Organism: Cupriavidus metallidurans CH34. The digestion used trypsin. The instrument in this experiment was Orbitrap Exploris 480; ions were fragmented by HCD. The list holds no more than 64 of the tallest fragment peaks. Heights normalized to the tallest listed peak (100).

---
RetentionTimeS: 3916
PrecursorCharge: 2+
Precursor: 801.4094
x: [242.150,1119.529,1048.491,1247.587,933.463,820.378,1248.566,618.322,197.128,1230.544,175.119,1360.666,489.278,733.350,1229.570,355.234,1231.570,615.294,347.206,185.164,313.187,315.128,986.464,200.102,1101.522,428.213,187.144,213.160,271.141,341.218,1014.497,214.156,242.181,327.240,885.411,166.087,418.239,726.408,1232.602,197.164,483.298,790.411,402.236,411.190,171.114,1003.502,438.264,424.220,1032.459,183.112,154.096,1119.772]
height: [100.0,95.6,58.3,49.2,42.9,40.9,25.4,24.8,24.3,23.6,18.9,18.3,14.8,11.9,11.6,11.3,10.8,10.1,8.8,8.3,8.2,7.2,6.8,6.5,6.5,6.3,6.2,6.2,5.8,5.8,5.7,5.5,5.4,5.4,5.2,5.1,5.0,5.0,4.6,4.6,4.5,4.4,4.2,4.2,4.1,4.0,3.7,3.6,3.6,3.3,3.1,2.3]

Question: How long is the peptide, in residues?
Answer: 16 residues in total.

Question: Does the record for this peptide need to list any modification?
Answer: No.

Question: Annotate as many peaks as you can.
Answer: int AV = 171.114, y1 = 175.119, int VL-CO = 185.164, int QA = 200.102, int VL = 213.160, a3 = 214.156, b3 = 242.150, int LQA = 313.187, int QAD = 315.128, a4 = 327.240, int VLQ = 341.218, y3 = 347.206, b4 = 355.234, y4 = 418.239, int LQAD = 428.213, b5 = 483.298, y5 = 489.278, y12-H2O(2+) = 615.294, y6 = 618.322, y7 = 733.350, y8 = 820.378, y9 = 933.463, y10 = 1048.491, y11-H2O = 1101.522, y11 = 1119.529, y12-H2O = 1229.570, y12 = 1247.587, y13 = 1360.666

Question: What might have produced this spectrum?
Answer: AAVLQADLSDEAATAR - 0.99

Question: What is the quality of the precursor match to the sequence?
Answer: The calculated m/z is 801.4101, so the error is -0.9 ppm.

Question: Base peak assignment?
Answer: Peak m/z 242.150 -> b3: the first 3 residues (AAV), charge 1+.

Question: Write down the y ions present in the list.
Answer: y1, y3, y4, y5, y6, y7, y8, y9, y10, y11, y12 and y13.